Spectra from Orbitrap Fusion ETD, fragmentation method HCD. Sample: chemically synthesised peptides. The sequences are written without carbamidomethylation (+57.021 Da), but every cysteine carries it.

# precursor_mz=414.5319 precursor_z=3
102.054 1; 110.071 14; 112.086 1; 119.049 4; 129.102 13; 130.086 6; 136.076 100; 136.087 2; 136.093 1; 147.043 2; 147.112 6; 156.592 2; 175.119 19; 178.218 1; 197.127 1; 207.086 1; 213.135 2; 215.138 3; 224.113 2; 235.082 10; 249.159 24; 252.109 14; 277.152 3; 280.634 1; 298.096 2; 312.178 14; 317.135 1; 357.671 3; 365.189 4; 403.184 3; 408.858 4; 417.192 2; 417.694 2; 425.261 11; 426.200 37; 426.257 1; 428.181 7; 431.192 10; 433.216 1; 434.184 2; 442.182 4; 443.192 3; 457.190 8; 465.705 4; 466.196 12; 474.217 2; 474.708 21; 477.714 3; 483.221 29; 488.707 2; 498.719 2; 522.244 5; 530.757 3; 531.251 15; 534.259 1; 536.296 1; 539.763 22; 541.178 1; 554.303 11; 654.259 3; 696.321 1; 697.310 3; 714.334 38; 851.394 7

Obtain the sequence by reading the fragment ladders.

Precursor at m/z 414.5319 and 3+, hence neutral mass 1240.574 Da.

Series: y; read from: C-terminus; start: water plus a proton (19.018):
y1 175.119: +156.101 = R
y2 312.178: +137.059 = H
y3 425.261: +113.083 = L/I
y4 554.303: +129.042 = E
y5 714.334: +160.031 = C(+57.02)
y6 851.394: +137.060 = H
Intact peptide (MH+) less the final y ion: 390.19 = an unassigned stretch

Reading, N- to C-terminus: [gap 390.19]HCELHR (unresolved stretches are given as masses). Any L could be I.

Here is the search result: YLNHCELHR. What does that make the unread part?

390.19 Da is YLN, whose residues add up to 390.190.
Calculated mass 1240.577 Da; observed 1240.574 Da.

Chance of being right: 99%
Explained peaks: 136.08 imm(Y), 714.33 y5, 426.20 y6++, 483.22 y7++, 249.16 a2, 539.76 y8++, 474.71 y7-NH3++, 175.12 y1, 531.25 y8-NH3++, 312.18 y2, 252.11 int(NH), 110.07 imm(H), 554.30 y4, 425.26 y3, 851.39 y6, 465.71 b7++, 365.19 int(LNH), 408.86 precursor-NH3+++, 697.31 y5-NH3, 277.15 b2, 357.67 y5++, 530.76 y8-H2O++, 474.22 y7-H2O++, 213.14 y3++, 156.59 y2++, 298.10 int(HC), 417.69 y6-H2O++ isotope, 417.19 y6-H2O++, 224.11 int(NH-CO), 426.26 y3 isotope, 112.09 imm(R-NH3), 696.32 y5-H2O, 541.18 int(NHCE), 102.05 imm(E), 536.30 y4-H2O